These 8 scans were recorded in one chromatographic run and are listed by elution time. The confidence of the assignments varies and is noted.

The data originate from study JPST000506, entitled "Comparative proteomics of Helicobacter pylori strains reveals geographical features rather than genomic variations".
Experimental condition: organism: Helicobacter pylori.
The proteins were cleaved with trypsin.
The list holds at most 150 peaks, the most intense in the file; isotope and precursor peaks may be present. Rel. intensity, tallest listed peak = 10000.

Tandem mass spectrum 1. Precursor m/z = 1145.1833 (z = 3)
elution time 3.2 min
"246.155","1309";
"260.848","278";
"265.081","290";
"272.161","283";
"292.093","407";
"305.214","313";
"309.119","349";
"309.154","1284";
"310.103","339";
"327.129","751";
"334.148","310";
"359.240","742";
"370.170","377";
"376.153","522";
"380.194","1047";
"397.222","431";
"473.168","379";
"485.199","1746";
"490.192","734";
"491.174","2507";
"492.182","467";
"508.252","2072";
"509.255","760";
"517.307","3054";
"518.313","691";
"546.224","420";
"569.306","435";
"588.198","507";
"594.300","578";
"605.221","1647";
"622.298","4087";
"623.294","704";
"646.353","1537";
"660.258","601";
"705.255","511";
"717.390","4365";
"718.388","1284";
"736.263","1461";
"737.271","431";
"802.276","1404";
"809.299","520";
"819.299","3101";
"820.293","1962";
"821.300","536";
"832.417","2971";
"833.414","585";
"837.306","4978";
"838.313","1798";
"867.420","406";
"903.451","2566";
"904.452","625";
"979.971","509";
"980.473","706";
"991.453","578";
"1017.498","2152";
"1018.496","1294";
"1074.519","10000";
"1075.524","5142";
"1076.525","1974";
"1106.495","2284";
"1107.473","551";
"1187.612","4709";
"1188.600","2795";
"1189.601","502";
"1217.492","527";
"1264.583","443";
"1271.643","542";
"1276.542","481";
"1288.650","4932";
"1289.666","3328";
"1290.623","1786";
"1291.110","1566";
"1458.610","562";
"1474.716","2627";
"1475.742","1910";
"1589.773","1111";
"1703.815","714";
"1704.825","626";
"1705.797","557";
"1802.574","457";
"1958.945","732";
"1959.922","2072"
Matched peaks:
246.16 → y2 +AR
359.24 → y3 +L
517.31 → y5 +GT
646.35 → y6 +E
717.39 → y7 +A
832.42 → y8 +D
903.45 → y9 +A
1017.50 → y10 +N
1074.52 → y11 +G
1187.61 → y12 +L
594.30 → y12++
1288.65 → y13 +T
1474.72 → y14 +W
1589.77 → y15 +D
1703.82 → y16 +N
1958.95 → y19 +PSA
979.97 → y19++
327.13 → b3 +NPD
490.19 → b4 +Y
605.22 → b5 +D
736.26 → b6 +M
837.31 → b7 +T
1271.64 → y13-NH3
309.12 → b3-H2O
310.10 → b3-NH3
473.17 → b4-NH3
588.20 → b5-NH3
819.30 → b7-H2O
272.16 → internal TLG
370.17 → internal NPSA
376.15 → internal PDY
485.20 → internal PSAND
622.30 → internal PNAQNP
518.31 → y5 13C
718.39 → y7 13C
737.27 → b6 13C
833.41 → y8 13C
838.31 → b7 13C
904.45 → y9 13C
980.47 → y19++ 13C
1018.50 → y10 13C
1075.52 → y11 13C
1076.53 → y11 13C2
1704.83 → y16 13C
Top hit: NPDYDMTP[Oxidation]PNAQNPSANDWTLGNADAEGTLAR via the M+1 peak (prob. 40%); or NPDYDMTPP[Oxidation]NAQNPSANDWTLGNADAEGTLAR via the M+1 peak (prob. 40%); or NPDYDMTPPNAQNP[Oxidation]SANDWTLGNADAEGTLAR via the M+1 peak (prob. 5%)
The doubt is over which residue is modified.

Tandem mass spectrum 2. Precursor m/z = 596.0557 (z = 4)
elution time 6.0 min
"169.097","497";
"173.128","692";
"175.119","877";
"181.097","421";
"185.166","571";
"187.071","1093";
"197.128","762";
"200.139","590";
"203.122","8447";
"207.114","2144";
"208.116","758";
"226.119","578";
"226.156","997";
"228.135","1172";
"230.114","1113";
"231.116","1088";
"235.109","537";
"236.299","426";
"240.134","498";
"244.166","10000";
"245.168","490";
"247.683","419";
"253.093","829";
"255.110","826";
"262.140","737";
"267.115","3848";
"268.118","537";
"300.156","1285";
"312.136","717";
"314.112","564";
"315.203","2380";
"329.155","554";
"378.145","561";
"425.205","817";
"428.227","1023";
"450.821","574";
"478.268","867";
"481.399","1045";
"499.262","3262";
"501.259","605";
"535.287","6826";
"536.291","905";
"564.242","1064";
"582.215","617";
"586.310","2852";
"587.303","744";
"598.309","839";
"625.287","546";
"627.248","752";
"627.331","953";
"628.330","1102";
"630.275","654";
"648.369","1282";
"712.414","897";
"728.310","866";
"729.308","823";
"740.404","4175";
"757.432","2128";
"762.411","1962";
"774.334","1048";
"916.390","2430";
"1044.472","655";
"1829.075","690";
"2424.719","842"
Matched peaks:
244.17 → y2 +PK
315.20 → y3 +A
478.27 → y4 +Y
535.29 → y5 +G
648.37 → y6 +L
762.41 → y7 +N
564.24 → b4
630.28 → b10++
226.16 → y2-H2O
245.17 → y2 13C
536.29 → y5 13C
Top hit: RYDELQTTHDFVINLGYAPK via the M+1 peak (prob. 90%)
Matched intensity: 30%

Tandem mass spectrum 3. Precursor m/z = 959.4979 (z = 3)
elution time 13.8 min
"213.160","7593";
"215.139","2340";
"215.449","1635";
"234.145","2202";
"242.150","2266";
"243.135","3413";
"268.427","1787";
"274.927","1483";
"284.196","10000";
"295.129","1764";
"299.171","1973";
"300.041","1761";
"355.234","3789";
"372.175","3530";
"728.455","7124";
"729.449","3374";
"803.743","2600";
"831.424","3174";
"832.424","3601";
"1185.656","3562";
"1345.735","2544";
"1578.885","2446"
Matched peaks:
728.46 → y6
213.16 → b2 +LV
284.20 → b3 +A
355.23 → b4 +A
242.15 → internal VAA
299.17 → internal AIN
Top hit: LVAAINAVTSETGVEAYTDQN[Deamidated]GRLNLR (prob. 55%)

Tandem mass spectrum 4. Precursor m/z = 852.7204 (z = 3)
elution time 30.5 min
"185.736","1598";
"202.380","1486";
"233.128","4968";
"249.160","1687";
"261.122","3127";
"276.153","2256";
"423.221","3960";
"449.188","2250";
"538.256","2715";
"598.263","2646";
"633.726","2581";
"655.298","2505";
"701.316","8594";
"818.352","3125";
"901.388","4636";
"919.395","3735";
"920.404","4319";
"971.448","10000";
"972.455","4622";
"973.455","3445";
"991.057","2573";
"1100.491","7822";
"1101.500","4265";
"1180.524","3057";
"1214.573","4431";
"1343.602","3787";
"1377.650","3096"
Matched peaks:
276.15 → y2 +EK
423.22 → y3 +F
538.26 → y4 +D
701.32 → y5 +Y
971.45 → y8 +GNV
1100.49 → y9 +E
598.26 → b5
655.30 → b6 +G
818.35 → b7 +Y
919.40 → b8 +T
901.39 → b8-H2O
233.13 → internal PY-CO
261.12 → internal PY
920.40 → b8 13C
972.46 → y8 13C
973.46 → y8 13C2
1101.50 → y9 13C
Top hit: SMHELGYTPYYLEGNVYDFEK via the M+1 peak (prob. 99%)
Matched intensity: 74%

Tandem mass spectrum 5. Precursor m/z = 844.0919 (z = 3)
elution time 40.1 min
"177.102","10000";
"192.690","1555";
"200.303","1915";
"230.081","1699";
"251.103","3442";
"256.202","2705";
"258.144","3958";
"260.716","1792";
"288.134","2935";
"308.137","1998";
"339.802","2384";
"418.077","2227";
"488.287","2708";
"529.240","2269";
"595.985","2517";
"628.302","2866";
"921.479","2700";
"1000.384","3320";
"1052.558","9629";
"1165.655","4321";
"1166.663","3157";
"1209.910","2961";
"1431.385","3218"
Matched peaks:
1052.56 → y9
1165.66 → y10 +L
529.24 → b4
628.30 → b5 +V
258.14 → y2-H2O
251.10 → a2
1166.66 → y10 13C
Top hit: DYIHVDDLANAHLASYQTLLEK via the M+1 peak (prob. 55%)

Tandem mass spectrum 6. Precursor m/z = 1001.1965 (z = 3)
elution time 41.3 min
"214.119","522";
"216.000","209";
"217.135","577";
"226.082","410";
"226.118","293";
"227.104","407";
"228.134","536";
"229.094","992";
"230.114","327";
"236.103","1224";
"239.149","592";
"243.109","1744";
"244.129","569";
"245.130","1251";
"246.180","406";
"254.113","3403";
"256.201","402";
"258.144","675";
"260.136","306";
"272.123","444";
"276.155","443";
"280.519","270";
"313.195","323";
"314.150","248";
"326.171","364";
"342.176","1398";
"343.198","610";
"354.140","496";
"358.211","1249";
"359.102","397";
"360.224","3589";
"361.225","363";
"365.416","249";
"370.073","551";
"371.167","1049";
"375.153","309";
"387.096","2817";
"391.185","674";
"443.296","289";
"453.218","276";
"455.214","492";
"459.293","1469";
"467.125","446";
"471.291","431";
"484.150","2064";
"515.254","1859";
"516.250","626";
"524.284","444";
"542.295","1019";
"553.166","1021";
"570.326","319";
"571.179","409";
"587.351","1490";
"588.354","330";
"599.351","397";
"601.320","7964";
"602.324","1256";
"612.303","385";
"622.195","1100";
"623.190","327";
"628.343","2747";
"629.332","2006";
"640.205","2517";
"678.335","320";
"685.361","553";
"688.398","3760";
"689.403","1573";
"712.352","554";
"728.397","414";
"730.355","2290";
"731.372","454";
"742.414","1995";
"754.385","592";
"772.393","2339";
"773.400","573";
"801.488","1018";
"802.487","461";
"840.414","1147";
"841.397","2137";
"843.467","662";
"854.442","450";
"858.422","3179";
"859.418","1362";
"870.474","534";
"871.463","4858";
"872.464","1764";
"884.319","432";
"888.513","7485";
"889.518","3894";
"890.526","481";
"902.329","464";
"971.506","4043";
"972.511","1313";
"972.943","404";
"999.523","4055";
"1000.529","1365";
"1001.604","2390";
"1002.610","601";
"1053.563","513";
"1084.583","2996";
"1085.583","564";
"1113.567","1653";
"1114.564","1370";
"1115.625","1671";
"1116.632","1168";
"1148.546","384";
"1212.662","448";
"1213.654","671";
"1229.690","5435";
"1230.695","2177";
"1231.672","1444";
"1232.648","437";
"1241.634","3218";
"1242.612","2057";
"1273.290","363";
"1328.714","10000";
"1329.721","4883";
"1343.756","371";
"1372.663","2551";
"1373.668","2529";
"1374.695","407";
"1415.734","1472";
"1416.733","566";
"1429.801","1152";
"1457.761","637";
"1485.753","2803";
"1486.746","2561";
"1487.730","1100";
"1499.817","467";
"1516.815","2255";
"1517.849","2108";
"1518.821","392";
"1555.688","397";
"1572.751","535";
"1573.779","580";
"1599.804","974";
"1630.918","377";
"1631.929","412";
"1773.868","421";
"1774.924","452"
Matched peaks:
246.18 → y2 +VK
360.22 → y3 +N
459.29 → y4 +V
587.35 → y5 +Q
688.40 → y6 +T
801.49 → y7 +I
888.51 → y8 +S
1115.63 → y10 +NI
1229.69 → y11 +N
1429.80 → y13 +TV
1516.82 → y14 +S
313.20 → b2 +[Carbamidomethyl]-VR
515.25 → b4 +SD
628.34 → b5 +L
685.36 → b6 +G
772.39 → b7 +S
871.46 → b8 +V
999.52 → b9 +Q
1113.57 → b10 +N
1241.63 → b11 +Q
1372.66 → b12 +M
1485.75 → b13 +I
343.20 → y3-NH3
570.33 → y5-NH3
1212.66 → y11-NH3
1499.82 → y14-NH3
754.39 → b7-H2O
854.44 → b8-NH3
612.30 → b11-H2O++
843.47 → a8
1457.76 → a13
226.12 → internal GSV-H2O
244.13 → internal GSV
258.14 → internal LGS
342.18 → internal VQN
371.17 → internal QNQ
361.23 → y3 13C
588.35 → y5 13C
689.40 → y6 13C
773.40 → b7 13C
802.49 → y7 13C
872.46 → b8 13C
889.52 → y8 13C
890.53 → y8 13C2
1000.53 → b9 13C
1114.56 → b10 13C
1116.63 → y10 13C
1230.70 → y11 13C
1373.67 → b12 13C
1486.75 → b13 13C
Top hit: [Carbamidomethyl]-VRSDLGSVQNQMISTVNNISITQVNVK (prob. 60%); or VRSD[Carbamidomethyl]LGSVQNQMISTVNNISITQVNVK (prob. 10%)
The doubt is over which residue is modified.

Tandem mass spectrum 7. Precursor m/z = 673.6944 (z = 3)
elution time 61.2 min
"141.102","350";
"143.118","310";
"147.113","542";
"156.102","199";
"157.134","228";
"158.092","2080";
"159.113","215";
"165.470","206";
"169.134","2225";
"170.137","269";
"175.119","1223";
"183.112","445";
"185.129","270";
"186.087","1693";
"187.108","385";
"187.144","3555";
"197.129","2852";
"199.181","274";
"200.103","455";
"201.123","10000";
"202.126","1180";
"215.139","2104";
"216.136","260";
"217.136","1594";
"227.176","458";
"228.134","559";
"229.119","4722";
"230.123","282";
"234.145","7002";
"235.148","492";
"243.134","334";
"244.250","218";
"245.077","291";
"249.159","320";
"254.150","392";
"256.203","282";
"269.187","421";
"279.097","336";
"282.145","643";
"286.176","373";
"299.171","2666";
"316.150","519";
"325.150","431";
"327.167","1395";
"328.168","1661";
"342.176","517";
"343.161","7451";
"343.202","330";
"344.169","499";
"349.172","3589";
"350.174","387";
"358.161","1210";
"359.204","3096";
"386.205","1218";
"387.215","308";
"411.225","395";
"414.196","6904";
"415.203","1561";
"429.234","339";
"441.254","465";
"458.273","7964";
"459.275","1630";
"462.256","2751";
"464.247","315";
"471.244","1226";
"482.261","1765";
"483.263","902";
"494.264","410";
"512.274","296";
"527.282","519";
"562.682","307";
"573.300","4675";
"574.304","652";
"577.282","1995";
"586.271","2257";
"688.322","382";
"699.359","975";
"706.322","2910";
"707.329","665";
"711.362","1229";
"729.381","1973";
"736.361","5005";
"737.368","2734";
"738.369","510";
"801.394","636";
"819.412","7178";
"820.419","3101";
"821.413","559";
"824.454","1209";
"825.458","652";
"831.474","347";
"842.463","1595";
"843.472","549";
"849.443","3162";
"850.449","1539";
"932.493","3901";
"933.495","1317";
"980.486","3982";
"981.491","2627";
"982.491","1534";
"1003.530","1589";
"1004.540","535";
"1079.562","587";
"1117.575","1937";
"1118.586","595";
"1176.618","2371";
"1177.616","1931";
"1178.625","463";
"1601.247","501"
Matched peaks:
175.12 → y1 +R
359.20 → y3 +PS
458.27 → y4 +V
573.30 → y5 +D
736.36 → y6 +Y
849.44 → y7 +L
980.49 → y8 +M
1079.56 → y9 +V
1176.62 → y10 +P
215.14 → b2 +TI
286.18 → b3 +A
729.38 → b7
842.46 → b8 +I
158.09 → y1-NH3
342.18 → y3-NH3
197.13 → b2-H2O
711.36 → b7-H2O
824.45 → b8-H2O
187.14 → a2
316.15 → internal SVE
328.17 → internal PVM
386.21 → internal AQSV
429.23 → internal SVEI
441.25 → internal IPVM
459.28 → y4 13C
574.30 → y5 13C
737.37 → y6 13C
738.37 → y6 13C2
825.46 → b8-H2O 13C
843.47 → b8 13C
850.45 → y7 13C
981.49 → y8 13C
982.49 → y8 13C2
1177.62 → y10 13C
1178.63 → y10 13C2
Top hit: TIAQSVEIPVMLYDVPSR via the M+1 peak (prob. 99%)
Matched intensity: 40%

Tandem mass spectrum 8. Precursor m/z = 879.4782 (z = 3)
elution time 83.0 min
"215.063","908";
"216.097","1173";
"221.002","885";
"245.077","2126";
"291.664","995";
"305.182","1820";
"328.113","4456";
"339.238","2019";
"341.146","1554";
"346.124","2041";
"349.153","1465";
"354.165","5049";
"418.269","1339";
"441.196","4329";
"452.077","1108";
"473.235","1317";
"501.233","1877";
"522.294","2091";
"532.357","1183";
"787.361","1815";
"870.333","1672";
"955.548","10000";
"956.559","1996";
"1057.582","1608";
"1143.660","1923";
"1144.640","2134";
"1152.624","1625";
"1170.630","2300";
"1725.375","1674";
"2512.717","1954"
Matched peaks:
522.29 → y4
1143.66 → y10
245.08 → b2 +ED
346.12 → b3 +T
1057.58 → b19++
328.11 → b3-H2O
441.20 → b4-H2O
339.24 → internal PIK
349.15 → internal NSF
Top hit: EDTLLANSFYPIKPTINPVFLDK via the M+1 peak (prob. 60%)